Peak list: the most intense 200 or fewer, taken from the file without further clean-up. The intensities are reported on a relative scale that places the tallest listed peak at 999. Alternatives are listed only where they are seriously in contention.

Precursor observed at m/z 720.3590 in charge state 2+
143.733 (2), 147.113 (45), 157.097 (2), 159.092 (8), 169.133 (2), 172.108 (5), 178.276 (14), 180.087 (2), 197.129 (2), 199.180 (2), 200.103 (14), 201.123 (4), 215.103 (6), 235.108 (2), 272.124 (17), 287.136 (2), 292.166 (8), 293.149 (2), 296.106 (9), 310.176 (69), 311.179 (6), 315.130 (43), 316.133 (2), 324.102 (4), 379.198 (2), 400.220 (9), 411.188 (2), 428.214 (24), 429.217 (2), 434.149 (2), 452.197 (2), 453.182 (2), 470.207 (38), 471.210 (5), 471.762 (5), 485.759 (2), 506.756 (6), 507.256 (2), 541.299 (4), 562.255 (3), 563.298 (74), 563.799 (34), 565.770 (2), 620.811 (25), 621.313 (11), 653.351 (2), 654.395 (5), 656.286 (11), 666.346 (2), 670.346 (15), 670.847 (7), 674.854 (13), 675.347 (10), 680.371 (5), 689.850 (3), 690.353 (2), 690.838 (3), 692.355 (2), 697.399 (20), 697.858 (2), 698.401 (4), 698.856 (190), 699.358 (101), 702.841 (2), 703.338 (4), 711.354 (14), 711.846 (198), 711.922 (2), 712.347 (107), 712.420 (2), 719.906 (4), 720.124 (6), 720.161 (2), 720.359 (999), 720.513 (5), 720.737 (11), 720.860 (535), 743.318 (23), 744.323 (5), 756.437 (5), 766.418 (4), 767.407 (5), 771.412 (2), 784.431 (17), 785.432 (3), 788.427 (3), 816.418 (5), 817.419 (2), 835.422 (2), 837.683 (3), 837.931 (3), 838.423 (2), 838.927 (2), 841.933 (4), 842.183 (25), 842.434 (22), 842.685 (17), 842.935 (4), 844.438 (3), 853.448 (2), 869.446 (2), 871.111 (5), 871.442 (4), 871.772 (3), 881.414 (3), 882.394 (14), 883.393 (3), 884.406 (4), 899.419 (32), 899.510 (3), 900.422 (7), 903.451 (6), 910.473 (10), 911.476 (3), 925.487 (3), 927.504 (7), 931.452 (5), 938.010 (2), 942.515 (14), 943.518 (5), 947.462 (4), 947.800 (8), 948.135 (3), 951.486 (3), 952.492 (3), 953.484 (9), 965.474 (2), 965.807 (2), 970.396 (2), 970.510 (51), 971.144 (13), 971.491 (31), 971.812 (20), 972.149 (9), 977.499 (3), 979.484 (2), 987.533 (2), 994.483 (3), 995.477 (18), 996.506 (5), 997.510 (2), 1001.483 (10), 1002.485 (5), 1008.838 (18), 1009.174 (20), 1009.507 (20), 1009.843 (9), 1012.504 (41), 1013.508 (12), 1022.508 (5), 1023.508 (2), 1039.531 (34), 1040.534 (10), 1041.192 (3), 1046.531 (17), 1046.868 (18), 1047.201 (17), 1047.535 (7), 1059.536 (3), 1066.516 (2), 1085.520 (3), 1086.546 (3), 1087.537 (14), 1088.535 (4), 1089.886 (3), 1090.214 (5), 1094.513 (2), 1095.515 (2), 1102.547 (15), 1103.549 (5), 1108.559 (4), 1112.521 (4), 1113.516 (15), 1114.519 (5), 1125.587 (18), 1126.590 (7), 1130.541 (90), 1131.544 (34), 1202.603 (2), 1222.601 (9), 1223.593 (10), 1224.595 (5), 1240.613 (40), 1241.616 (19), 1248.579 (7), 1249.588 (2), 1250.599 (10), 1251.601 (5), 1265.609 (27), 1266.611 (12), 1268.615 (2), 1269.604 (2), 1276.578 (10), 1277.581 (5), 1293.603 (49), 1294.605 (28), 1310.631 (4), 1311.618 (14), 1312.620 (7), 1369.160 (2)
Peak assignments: y1 (147.113) | y2 (310.176) | y3 (470.207) | y4 (656.286) | y5 (743.318) | y6 (899.419) | y7 (1012.504) | y7++ (506.756) | y8 (1125.587) | y8++ (563.298) | y9 (1240.613) | y9++ (620.811) | y10++ (670.346) | b2 (200.103) | b3 (315.130) | b4 (428.214) | b5 (541.299) | b6 (697.399) | b7 (784.431) | b8 (970.510) | b8++ (485.759) | b9 (1130.541) | b9++ (565.770) | b10 (1293.603) | y2-H2O (292.166) | y2-NH3 (293.149) | y3-H2O (452.197) | y3-NH3 (453.182) | y6-H2O (881.414) | y6-NH3 (882.394) | y7-NH3 (995.477) | y8-NH3 (1108.559) | y9-H2O (1222.601) | y9-NH3 (1223.593) | b6-NH3 (680.371) | b7-H2O (766.418) | b7-NH3 (767.407) | b8-NH3 (953.484) | b9-H2O (1112.521) | b9-NH3 (1113.516) | b10-NH3 (1276.578) | a2 (172.108) | a3 (287.136) | a4 (400.220) | a7 (756.437) | a8 (942.515) | a9 (1102.547) | a10 (1265.609) | precursor-H2O++ (711.354) | precursor-NH3++ (711.846) | precursor++ (720.359) | internal-VD (215.103) | internal-C[+57.0215]Y-CO (296.106) | internal-C[+57.0215]Y (324.102) | internal-SWC[+57.0215] (434.149) | W immonium (159.092) | y2 isotope (311.179) | b3 isotope (316.133) | b4 isotope (429.217) | y3 isotope (471.210) | y7++ isotope (507.256) | y8++ isotope (563.799) | y9++ isotope (621.313) | y10++ isotope (670.847) | b6 isotope (698.401) | precursor-NH3++ isotope (712.347) | precursor++ isotope (720.860) | y5 isotope (744.323) | b7 isotope (785.432) | y6-NH3 isotope (883.393) | y6 isotope (900.422) | a8 isotope (943.518) | y7 isotope (1013.508) | a9 isotope (1103.549) | b9-NH3 isotope (1114.519) | y8 isotope (1126.590) | b9 isotope (1131.544) | y9-NH3 isotope (1224.595) | y9 isotope (1241.616) | a10 isotope (1266.611) | b10-NH3 isotope (1277.581) | b10 isotope (1294.605)
Top candidate: [+43.0058]-GVDLLRSWC[+57.0215]YK (90%)
Elemental formula: C64H98N18O18S; Theoretical neutral mass: 1438.7027 Da; Error: +0.5 ppm; Share of listed intensity explained: 75%; Protein: Tubulin monoglutamylase TTLL4 (TTLL4, Q14679); Protein positions: 1063-1073; Taxon: Homo sapiens; Precursor neutral mass: 1438.703 Da

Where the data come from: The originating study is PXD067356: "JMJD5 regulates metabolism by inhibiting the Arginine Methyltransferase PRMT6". Species listed for the study: Homo sapiens and Mus musculus. The sample: genotype: JMJD5 catalytically dead mutant. Protease for the digest: trypsin. Fragmentation was carried out by HCD, with Orbitrap Fusion Lumos as the instrument.